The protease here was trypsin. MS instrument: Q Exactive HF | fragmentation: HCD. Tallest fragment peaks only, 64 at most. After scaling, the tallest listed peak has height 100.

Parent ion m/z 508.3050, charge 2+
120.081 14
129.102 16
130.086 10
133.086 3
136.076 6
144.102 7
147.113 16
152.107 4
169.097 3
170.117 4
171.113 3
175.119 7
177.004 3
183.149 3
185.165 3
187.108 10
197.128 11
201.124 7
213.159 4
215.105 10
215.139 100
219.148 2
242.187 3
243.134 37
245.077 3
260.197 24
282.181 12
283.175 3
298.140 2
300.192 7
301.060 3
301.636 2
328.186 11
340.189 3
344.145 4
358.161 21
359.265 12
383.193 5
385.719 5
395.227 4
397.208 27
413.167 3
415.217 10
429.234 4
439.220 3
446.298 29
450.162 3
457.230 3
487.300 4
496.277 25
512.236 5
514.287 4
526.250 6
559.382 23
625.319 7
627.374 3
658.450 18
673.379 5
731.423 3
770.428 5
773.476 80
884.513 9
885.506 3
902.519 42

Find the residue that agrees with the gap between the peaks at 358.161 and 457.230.
A residue mass of 99.068, that of valine (V), matches the observed gap of 99.069.

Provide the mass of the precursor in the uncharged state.
Using (m/z − 1.00728) × 2, the mass is 1014.595 Da.

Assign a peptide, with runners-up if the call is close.
  LEDVLSVLK (prob. 99%)

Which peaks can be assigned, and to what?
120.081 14 ?
129.102 16 y1-H2O
130.086 10 y1-NH3
133.086 3 ?
136.076 6 ?
144.102 7 ?
147.113 16 y1
152.107 4 ?
169.097 3 internal SV-H2O
170.117 4 ?
171.113 3 ?
175.119 7 ?
177.004 3 ?
183.149 3 ?
185.165 3 internal VL-CO
187.108 10 internal SV
197.128 11 ?
201.124 7 internal LS
213.159 4 internal VL
215.105 10 internal DV
215.139 100 a2
219.148 2 ?
242.187 3 y2-H2O
243.134 37 b2
245.077 3 internal ED
260.197 24 y2
282.181 12 internal VLS-H2O
283.175 3 ?
298.140 2 ?
300.192 7 internal VLS
301.060 3 ?
301.636 2 ?
328.186 11 internal DVL
340.189 3 ?
344.145 4 internal EDV
358.161 21 b3
359.265 12 y3
383.193 5 ?
385.719 5 ?
395.227 4 ?
397.208 27 ?
413.167 3 ?
415.217 10 internal DVLS
429.234 4 a4
439.220 3 b4-H2O
446.298 29 y4
450.162 3 ?
457.230 3 b4
487.300 4 ?
496.277 25 ?
512.236 5 ?
514.287 4 ?
526.250 6 ?
559.382 23 y5
625.319 7 ?
627.374 3 ?
658.450 18 y6
673.379 5 ?
731.423 3 ?
770.428 5 ?
773.476 80 y7
884.513 9 y8-H2O
885.506 3 ?
902.519 42 y8

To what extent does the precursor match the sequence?
m/z calculated: 508.3053. Resulting error: -0.7 ppm.

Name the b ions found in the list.
b2, b3 and b4.